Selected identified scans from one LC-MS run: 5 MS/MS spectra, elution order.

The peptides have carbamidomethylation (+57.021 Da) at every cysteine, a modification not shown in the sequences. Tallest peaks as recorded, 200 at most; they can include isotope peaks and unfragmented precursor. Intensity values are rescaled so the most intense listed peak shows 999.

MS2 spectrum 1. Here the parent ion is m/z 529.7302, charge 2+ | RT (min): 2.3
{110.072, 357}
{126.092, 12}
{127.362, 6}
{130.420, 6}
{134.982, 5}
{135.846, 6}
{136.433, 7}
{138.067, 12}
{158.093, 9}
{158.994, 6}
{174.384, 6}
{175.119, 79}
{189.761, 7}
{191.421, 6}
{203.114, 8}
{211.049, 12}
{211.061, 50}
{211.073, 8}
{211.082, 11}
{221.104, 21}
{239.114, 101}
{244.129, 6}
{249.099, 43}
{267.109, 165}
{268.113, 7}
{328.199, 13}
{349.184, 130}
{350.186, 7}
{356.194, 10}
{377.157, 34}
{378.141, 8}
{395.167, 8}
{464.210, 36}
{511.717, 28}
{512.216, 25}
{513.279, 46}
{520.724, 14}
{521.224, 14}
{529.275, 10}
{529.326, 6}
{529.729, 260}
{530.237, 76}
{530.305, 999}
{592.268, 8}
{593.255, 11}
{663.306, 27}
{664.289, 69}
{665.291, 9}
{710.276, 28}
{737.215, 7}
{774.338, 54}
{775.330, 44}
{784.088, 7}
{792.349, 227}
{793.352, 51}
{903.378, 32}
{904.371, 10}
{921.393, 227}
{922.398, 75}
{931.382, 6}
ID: HEQAQ[Deamidated]DSSR (confident)
PTMs: deamidation on Q5 | Elemental formula: C40H63N15O19 | Precursor mass error: +3.2 ppm | Precursor neutral mass: 1057.446 Da
Peaks accounted for: 110.072 Imm-H, 529.729 precursor++, 921.393 y8, 792.349 y7, 267.109 b2, 349.184 y3, 239.114 a2, 175.119 y1, 922.398 y8 13C, 664.289 y6, 774.338 y7-H2O, 793.352 y7 13C, 775.330 y7-NH3, 249.099 b2-H2O, 464.210 y4, 377.157 b3-H2O, 903.378 y8-H2O, 710.276 b6, 520.724 precursor-H2O++, 521.224 precursor-H2O++ 13C, 593.255 y5, 665.291 y6 13C, 158.093 y1-NH3, 395.167 b3, 378.141 b3-NH3, 268.113 b2 13C, 350.186 y3 13C

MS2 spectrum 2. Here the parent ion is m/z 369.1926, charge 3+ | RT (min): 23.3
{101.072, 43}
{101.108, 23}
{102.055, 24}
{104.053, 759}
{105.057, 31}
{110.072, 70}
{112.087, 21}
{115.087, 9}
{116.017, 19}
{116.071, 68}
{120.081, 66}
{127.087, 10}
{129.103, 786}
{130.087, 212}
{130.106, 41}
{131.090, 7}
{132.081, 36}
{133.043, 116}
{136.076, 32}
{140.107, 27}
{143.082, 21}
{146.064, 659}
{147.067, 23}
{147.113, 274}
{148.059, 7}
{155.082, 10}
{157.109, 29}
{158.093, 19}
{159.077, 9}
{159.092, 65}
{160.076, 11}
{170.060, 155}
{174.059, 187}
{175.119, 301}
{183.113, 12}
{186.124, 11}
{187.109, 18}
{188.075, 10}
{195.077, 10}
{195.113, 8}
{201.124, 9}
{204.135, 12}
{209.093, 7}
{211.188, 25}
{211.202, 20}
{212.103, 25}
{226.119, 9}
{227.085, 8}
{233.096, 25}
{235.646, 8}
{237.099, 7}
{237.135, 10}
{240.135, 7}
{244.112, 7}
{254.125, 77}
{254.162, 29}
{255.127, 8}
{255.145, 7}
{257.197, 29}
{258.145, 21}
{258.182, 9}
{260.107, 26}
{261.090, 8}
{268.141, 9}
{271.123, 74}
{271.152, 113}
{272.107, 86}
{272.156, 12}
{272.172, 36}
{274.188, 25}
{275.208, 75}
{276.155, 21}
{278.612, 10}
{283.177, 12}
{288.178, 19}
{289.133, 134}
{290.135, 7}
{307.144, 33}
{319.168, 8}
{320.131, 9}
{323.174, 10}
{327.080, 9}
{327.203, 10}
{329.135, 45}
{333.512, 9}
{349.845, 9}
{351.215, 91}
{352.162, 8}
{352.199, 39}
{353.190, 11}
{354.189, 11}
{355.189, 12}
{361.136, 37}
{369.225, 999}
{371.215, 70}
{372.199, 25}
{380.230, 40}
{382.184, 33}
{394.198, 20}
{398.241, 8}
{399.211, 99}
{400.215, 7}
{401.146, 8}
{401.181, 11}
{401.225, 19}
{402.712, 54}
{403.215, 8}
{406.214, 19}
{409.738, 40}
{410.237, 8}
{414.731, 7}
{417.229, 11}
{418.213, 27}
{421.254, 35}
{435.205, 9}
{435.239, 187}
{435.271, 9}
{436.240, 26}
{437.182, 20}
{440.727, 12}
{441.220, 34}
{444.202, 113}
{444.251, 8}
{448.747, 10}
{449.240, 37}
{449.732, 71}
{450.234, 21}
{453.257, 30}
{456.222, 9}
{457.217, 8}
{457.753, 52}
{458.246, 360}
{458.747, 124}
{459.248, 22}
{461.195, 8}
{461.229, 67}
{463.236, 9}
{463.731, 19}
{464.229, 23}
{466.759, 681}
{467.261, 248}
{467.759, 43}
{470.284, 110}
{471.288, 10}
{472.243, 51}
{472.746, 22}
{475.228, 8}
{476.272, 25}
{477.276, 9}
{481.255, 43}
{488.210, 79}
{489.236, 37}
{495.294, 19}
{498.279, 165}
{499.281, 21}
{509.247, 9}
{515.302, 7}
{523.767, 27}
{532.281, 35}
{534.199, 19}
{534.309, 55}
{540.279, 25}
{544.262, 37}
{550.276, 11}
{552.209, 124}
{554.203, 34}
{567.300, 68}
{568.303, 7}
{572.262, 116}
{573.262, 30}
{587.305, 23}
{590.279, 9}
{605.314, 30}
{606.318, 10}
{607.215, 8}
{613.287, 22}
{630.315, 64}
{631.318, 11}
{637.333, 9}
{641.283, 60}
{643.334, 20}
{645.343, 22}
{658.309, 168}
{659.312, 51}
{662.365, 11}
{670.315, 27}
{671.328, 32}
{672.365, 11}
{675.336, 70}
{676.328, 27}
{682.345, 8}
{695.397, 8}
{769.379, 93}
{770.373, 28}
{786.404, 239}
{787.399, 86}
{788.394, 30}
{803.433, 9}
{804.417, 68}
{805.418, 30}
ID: [Acetyl]-MNRQVCKK (confident)
PTMs: acetylation on the N-terminus | Elemental formula: C44H80N16O13S2 | Precursor mass error: +2.5 ppm | Precursor neutral mass: 1104.556 Da
Peaks accounted for: 129.103 y1-H2O, 104.053 Imm-M, 466.759 y7++, 146.064 a1, 458.246 y7-NH3++, 147.113 y1, 467.261 y7++ 13C, 130.087 y1-NH3, 435.239 y3, 174.059 b1, 498.279 internal-NRQV, 289.133 internal-CK, 458.747 y7-NH3++ 13C, 572.262 b4, 133.043 Imm-C(cam), 444.202 b3, 271.152 internal-NR, 399.211 internal-NRQ, 275.208 y2, 534.309 y4, 467.759 y7++ 13C2, 101.072 Imm-Q, 130.106 y1-H2O 13C, 409.738 y6++, 671.328 b5, 105.057 Imm-M 13C, 573.262 b4 13C, 257.197 y2-H2O, 418.213 y3-NH3, 436.240 y3 13C, 260.107 a2, 147.067 a1 13C, 101.108 Imm-K, 645.343 y5-NH3, 459.248 y7-NH3++ 13C2, 499.281 internal-NRQV 13C, 112.087 Imm-R-NH3, 643.334 a5, 401.225 y6-NH3++, 272.156 internal-NR 13C, 662.365 y5, 417.229 y3-H2O, 323.174 y5-NH3++, 258.182 y2-NH3, 410.237 y6++ 13C, 131.090 y1-NH3 13C, 400.215 internal-NRQ 13C, 290.135 internal-CK 13C

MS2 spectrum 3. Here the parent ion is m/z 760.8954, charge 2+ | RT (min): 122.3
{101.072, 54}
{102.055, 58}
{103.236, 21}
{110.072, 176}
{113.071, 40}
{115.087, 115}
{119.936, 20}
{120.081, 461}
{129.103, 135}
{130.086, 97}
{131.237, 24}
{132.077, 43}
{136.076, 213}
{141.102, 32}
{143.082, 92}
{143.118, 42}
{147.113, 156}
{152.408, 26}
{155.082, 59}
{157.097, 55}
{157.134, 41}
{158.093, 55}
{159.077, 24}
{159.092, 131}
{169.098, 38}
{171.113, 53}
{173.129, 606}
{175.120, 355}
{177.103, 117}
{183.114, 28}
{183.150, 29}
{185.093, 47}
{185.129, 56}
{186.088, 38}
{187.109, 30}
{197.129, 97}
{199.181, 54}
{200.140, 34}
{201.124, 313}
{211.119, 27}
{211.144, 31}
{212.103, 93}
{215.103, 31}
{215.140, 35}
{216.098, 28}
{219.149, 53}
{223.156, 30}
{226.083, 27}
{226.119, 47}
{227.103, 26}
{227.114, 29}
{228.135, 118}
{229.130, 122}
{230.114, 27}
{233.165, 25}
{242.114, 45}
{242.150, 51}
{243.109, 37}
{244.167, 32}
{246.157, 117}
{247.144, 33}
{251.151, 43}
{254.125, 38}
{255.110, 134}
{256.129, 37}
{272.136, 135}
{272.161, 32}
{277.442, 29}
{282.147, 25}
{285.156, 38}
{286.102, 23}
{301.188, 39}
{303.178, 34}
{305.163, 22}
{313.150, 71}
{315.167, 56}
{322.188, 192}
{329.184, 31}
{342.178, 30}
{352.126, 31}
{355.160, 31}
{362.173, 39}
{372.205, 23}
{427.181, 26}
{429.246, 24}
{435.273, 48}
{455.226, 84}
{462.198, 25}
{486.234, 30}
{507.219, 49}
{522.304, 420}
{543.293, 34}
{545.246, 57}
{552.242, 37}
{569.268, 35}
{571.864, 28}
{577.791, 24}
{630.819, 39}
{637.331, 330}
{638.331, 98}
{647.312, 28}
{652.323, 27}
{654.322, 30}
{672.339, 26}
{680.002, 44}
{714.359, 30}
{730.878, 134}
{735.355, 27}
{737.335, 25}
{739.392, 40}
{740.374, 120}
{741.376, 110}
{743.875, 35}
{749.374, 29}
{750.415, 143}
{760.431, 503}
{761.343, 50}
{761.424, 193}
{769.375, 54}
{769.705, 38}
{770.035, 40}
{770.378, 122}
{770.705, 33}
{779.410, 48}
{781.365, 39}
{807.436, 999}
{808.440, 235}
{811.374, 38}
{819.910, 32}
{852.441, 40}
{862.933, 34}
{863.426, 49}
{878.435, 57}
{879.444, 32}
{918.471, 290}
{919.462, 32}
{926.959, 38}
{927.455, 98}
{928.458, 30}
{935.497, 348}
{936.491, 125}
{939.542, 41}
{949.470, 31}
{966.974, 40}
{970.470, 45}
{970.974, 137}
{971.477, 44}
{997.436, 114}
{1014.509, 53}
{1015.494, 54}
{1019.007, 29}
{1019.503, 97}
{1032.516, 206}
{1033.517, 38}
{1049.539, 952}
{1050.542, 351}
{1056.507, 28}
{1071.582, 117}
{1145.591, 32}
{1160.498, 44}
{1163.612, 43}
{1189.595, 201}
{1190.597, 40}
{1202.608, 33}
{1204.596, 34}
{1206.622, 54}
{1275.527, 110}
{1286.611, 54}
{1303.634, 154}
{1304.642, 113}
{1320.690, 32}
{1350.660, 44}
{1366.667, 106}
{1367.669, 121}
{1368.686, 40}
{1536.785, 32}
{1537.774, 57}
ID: SLNR[Deamidated]NQGLDSLFR (confident)
PTMs: citrullination on R4 | Elemental formula: C64H105N21O22 | Precursor mass error: +1.3 ppm | Precursor neutral mass: 1519.776 Da
Peaks accounted for: 807.436 y7, 1049.539 y9, 173.129 a2, 120.081 Imm-F, 522.304 y4, 175.120 y1, 1050.542 y9 13C, 935.497 y8, 637.331 y5, 201.124 b2, 918.471 y8-NH3, 808.440 y7 13C, 1032.516 y9-NH3, 1189.595 y10-NH3, 322.188 y2, 1303.634 y11-NH3, 750.415 y6, 272.136 internal-NR[Deamidated], 228.135 internal-LN, 1304.642 y11-NH3 13C, 638.331 y5 13C, 455.226 b4-NH3, 315.167 b3, 158.093 y1-NH3, 1206.622 y10, 101.072 Imm-Q, 171.113 internal-GL, 435.273 y3, 143.118 internal-GL-CO, 1190.597 y10-NH3 13C, 186.088 internal-QG, 1033.517 y9-NH3 13C, 243.109 internal-NQ, 569.268 b5-NH3, 200.140 internal-LN-CO, 714.359 b6, 183.114 b2-H2O, 652.323 y11-NH3++, 305.163 y2-NH3

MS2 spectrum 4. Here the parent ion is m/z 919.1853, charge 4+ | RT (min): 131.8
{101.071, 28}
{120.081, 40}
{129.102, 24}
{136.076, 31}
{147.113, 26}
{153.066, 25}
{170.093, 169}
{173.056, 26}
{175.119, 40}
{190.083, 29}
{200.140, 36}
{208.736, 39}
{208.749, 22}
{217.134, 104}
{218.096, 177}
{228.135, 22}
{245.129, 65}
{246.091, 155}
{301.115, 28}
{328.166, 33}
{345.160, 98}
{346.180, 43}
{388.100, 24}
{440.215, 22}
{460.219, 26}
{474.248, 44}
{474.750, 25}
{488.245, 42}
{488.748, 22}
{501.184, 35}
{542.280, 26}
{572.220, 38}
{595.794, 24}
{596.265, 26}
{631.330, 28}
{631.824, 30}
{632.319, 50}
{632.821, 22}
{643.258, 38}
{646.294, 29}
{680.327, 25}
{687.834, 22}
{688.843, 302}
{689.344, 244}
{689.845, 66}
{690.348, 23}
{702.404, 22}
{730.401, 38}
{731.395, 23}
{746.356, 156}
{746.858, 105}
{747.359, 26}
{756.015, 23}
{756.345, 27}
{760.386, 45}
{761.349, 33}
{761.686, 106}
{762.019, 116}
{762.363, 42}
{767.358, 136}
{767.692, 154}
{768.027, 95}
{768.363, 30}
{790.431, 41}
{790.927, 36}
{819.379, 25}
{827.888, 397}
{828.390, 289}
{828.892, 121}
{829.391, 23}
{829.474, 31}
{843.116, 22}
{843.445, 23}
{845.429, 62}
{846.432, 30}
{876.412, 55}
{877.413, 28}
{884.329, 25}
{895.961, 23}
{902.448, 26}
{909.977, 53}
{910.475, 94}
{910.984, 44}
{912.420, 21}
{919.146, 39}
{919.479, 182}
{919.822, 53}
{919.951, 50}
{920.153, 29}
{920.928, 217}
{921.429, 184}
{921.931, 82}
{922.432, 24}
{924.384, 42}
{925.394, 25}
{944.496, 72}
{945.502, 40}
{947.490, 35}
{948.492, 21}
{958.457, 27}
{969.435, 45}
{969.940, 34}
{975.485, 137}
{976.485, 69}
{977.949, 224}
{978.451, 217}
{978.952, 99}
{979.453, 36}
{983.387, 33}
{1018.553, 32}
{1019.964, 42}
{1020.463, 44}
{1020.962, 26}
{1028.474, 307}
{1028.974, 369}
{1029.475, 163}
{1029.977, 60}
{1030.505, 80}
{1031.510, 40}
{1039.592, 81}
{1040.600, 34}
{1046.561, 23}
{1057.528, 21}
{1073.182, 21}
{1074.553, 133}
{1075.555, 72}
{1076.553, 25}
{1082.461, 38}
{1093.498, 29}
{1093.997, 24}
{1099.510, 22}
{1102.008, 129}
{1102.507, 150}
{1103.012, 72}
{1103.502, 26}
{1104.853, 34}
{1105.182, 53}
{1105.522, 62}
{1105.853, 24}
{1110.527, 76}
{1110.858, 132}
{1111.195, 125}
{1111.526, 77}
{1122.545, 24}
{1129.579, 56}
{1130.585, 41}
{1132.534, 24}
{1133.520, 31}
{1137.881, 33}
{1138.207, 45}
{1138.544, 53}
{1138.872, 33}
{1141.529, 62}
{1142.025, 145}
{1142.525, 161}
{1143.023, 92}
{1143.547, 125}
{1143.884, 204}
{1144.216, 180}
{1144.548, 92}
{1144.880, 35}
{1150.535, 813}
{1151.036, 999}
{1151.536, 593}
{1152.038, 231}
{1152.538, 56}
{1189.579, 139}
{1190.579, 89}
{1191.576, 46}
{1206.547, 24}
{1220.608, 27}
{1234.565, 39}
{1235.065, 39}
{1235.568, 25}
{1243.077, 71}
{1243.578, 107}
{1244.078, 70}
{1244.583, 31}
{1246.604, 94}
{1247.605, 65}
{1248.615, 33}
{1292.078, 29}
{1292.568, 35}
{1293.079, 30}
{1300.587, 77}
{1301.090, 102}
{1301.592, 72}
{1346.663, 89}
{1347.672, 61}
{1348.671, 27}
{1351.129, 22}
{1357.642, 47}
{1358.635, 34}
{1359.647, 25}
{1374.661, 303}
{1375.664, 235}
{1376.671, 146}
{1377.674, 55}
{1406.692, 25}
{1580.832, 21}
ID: NMVNFRNVVDGQPFTNWYDNGSNQVAFGRGNR (probable)
PTMs: none | Elemental formula: C159H233N51O49S | Precursor mass error: +2.5 ppm | Precursor neutral mass: 3672.712 Da
Peaks accounted for: 1151.036 y20++ 13C, 1150.535 y20++, 1151.536 y20++ 13C2, 827.888 y15++, 1028.974 y18++ 13C, 1028.474 y18++, 1374.661 b12, 688.843 y13++, 828.390 y15++ 13C, 689.344 y13++ 13C, 1375.664 b12 13C, 1152.038 y20++ 13C3, 977.949 y17++, 978.451 y17++ 13C, 920.928 y16++, 1143.884 y30+++ 13C, 921.429 y16++ 13C, 1144.216 y30+++ 13C2, 218.096 a2, 1029.475 y18++ 13C2, 1142.525 y20-NH3++ 13C, 746.356 y14++, 246.091 b2, 767.692 y20+++ 13C, 1102.507 y19++ 13C, 1376.671 b12 13C2, 1142.025 y20-NH3++, 1189.579 b10, 975.485 b8, 767.358 y20+++, 1074.553 b9, 1110.858 y29+++ 13C, 1102.008 y19++, 1111.195 y29+++ 13C2, 1143.547 y30+++, 828.892 y15++ 13C2, 1243.578 y22++ 13C, 746.858 y14++ 13C, 217.134 internal-PF-CO, 1301.090 y23++ 13C, 978.952 y17++ 13C2, 345.160 b3, 768.027 y20+++ 13C2, 1246.604 b11, 1144.548 y30+++ 13C3, 1143.023 y20-NH3++ 13C2, 1190.579 b10 13C, 1346.663 a12, 921.931 y16++ 13C2, 1300.587 y23++, 1111.526 y29+++ 13C3, 1110.527 y29+++, 1103.012 y19++ 13C2, 1075.555 b9 13C, 1301.592 y23++ 13C2, 1243.077 y22++, 1244.078 y22++ 13C2, 976.485 b8 13C, 689.845 y13++ 13C2, 245.129 internal-PF, 1247.605 b11 13C, 1141.529 y20-H2O++, 1347.672 a12 13C, 1029.977 y18++ 13C3, 876.412 b7, 1377.674 b12 13C3, 1357.642 b12-NH3, 1191.576 b10 13C2, 760.386 y7-NH3, 969.435 y17-NH3++, 1020.463 y18-NH3++ 13C, 346.180 y3, 488.245 b8++, 1019.964 y18-NH3++, 175.119 y1, 120.081 Imm-F, 1234.565 y22-NH3++, 1235.065 y22-NH3++ 13C, 200.140 internal-QV-CO, 979.453 y17++ 13C3, 947.490 a8, 969.940 y17-NH3++ 13C, 1358.635 b12-NH3 13C, 1248.615 b11 13C2, 1244.583 y22++ 13C3, 136.076 Imm-Y, 631.824 y12++, 768.363 y20+++ 13C3, 1093.498 y19-NH3++, 1292.078 y23-NH3++, 877.413 b7 13C, 301.115 internal-DGQ, 101.071 Imm-Q, 1348.671 a12 13C2, 958.457 b8-NH3, 173.056 internal-DG, 747.359 y14++ 13C2, 460.219 internal-PFTN, 542.280 y5-NH3, 1020.962 y18-NH3++ 13C2, 1359.647 b12-NH3 13C2, 819.379 y15-NH3++, 1076.553 b9 13C2, 680.327 y13-NH3++, 1235.568 y22-NH3++ 13C2, 1206.547 b20++, 922.432 y16++ 13C3, 1093.997 y19-NH3++ 13C, 829.391 y15++ 13C3, 1046.561 a9, 690.348 y13++ 13C3, 687.834 b12++, 228.135 internal-QV, 488.748 b8++ 13C, 1057.528 b9-NH3, 912.420 y16-NH3++, 948.492 a8 13C

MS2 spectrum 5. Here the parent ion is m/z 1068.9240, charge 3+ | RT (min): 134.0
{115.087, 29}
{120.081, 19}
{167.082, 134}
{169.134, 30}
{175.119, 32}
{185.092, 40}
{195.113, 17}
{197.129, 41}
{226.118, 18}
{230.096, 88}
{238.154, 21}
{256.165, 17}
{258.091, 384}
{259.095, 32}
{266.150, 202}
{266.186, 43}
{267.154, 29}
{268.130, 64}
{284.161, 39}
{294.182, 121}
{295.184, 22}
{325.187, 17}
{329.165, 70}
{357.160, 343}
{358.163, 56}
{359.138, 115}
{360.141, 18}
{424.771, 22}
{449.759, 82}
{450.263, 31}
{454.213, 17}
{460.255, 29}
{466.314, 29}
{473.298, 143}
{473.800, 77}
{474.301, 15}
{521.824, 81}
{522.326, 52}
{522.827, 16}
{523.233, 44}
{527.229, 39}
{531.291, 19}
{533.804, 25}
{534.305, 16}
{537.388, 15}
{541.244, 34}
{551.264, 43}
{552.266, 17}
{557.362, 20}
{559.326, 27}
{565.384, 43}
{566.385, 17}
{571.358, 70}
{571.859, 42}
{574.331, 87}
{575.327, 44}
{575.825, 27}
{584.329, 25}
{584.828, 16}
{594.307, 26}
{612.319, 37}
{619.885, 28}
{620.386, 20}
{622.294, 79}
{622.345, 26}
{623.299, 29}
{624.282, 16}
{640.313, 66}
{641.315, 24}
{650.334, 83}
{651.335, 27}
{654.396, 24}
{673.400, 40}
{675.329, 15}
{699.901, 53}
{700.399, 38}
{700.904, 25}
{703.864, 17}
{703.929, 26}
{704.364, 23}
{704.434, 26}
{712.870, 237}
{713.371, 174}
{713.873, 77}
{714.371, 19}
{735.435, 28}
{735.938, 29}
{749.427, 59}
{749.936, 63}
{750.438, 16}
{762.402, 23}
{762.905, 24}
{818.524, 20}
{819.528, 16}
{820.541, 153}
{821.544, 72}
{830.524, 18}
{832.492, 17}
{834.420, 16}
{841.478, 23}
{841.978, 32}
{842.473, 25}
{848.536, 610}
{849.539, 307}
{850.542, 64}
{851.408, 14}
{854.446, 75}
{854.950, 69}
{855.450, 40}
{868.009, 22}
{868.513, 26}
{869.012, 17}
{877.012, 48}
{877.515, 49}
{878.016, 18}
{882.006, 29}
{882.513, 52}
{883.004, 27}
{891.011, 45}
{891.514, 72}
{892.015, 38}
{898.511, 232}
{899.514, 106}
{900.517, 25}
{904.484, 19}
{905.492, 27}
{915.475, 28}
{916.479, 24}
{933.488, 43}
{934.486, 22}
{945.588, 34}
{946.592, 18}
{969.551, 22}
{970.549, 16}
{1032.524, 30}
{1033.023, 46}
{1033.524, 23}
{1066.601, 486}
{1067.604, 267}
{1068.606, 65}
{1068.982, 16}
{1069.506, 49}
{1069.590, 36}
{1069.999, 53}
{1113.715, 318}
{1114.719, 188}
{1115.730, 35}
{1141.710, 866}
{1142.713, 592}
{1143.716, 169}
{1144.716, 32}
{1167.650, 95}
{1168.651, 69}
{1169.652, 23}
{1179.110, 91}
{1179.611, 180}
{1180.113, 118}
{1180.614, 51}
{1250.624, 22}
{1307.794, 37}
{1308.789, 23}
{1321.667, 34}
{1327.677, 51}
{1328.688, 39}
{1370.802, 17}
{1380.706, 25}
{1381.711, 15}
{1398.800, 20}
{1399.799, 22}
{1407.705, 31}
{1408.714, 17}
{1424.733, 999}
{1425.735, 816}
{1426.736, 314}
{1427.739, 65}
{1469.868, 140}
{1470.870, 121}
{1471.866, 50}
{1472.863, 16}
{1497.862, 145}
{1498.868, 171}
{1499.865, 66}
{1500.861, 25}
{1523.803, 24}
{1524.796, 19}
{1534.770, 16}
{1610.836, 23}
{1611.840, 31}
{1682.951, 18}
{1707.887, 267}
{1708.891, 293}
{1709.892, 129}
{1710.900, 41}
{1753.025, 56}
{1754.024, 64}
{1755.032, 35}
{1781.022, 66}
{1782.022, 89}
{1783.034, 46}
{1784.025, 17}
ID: PVIRVPSVPPVPCVPSVPCTPAPQVGTQIR (confident)
PTMs: only the fixed ones | Elemental formula: C143H238N40O39S2 | Precursor mass error: +5.9 ppm | Precursor neutral mass: 3203.750 Da
Peaks accounted for: 1424.733 y13, 1141.710 b11, 1425.735 y13 13C, 848.536 b8, 1142.713 b11 13C, 1066.601 y10, 258.091 internal-PC, 357.160 internal-VPC, 1113.715 a11, 1426.736 y13 13C2, 849.539 b8 13C, 1708.891 y16 13C, 1067.604 y10 13C, 1707.887 y16, 712.870 y13++, 898.511 y8, 266.150 internal-PAP, 1114.719 a11 13C, 1179.611 y22++ 13C, 713.371 y13++ 13C, 1498.868 b14 13C, 1143.716 b11 13C2, 820.541 a8, 1497.862 b14, 473.298 b9++, 1469.868 a14, 167.082 internal-PS-H2O, 1709.892 y16 13C2, 294.182 internal-VPP, 1470.870 a14 13C, 1180.113 y22++ 13C2, 359.138 internal-PCT, 899.514 y8 13C, 1167.650 y11, 1179.110 y22++, 1782.022 b17 13C, 230.096 internal-PC-CO, 574.331 y5, 650.334 internal-PPVPCV, 449.759 y8++, 521.824 b10++, 713.873 y13++ 13C2, 473.800 b9++ 13C, 854.446 y16++, 821.544 a8 13C, 891.514 b17++ 13C, 571.358 b11++, 854.950 y16++ 13C, 1168.651 y11 13C, 640.313 internal-PCVPSV, 1781.022 b17, 1499.865 b14 13C2, 1427.739 y13 13C3, 1068.606 y10 13C2, 1754.024 a17 13C, 850.542 b8 13C2, 1753.025 a17, 358.163 internal-VPC 13C, 699.901 b13++, 882.513 b17-H2O++ 13C, 522.326 b10++ 13C, 1327.677 y12, 1180.614 y22++ 13C3, 1471.866 a14 13C2, 1783.034 b17 13C2, 1033.023 y19++ 13C, 891.011 b17++, 575.327 y11-H2O++, 551.264 internal-PPVPC, 565.384 b5, 571.859 b11++ 13C, 1710.900 y16 13C3, 197.129 b2, 855.450 y16++ 13C2, 673.400 y6, 185.092 internal-PS, 284.161 internal-VPS, 1328.688 y12 13C, 527.229 internal-PCTPA, 700.399 b13++ 13C, 892.015 b17++ 13C2, 1755.032 a17 13C2, 1115.730 a11 13C2, 945.588 b9, 541.244 internal-PCVPS, 1144.716 b11 13C3, 259.095 internal-PC 13C, 841.978 b16++ 13C, 175.119 y1, 1407.705 y13-NH3, 1611.840 y15 13C, 450.263 y8++ 13C, 1032.524 y19++, 169.134 a2, 466.314 b4, 882.006 b17-H2O++, 267.154 internal-PAP 13C, 619.885 b12++, 651.335 internal-PPVPCV 13C, 575.825 y11-H2O++ 13C, 700.904 b13++ 13C2, 842.473 b16++ 13C2, 533.804 y10++, 900.517 y8 13C2, 584.329 y11++, 1500.861 b14 13C3, 762.905 y14++ 13C, 641.315 internal-PCVPSV 13C, 1523.803 y14, 1169.652 y11 13C2, 841.478 b16++, 1033.524 y19++ 13C2, 762.402 y14++, 1610.836 y15, 704.364 y13-H2O++ 13C, 295.184 internal-VPP 13C, 424.771 b8++, 969.551 y9, 1399.799 b13 13C, 620.386 b12++ 13C, 1398.800 b13, 1524.796 y14 13C, 714.371 y13++ 13C3, 226.118 internal-PQ, 830.524 b8-H2O, 946.592 b9 13C, 360.141 internal-PCT 13C, 1784.025 b17 13C3, 1370.802 a13, 1408.714 y13-NH3 13C, 325.187 internal-PQV, 703.864 y13-H2O++, 566.385 b5 13C, 454.213 internal-PVPC, 195.113 internal-PP, 552.266 internal-PPVPC 13C, 534.305 y10++ 13C, 970.549 y9 13C, 522.827 b10++ 13C2, 1472.863 a14 13C3, 584.828 y11++ 13C, 624.282 internal-PCTPAP, 537.388 a5, 474.301 b9++ 13C2

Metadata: The sample comes from Homo sapiens. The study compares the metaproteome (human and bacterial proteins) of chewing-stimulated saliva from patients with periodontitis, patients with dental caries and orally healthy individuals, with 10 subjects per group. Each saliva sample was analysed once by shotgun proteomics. Digest: trypsin. Fragmentation | HCD.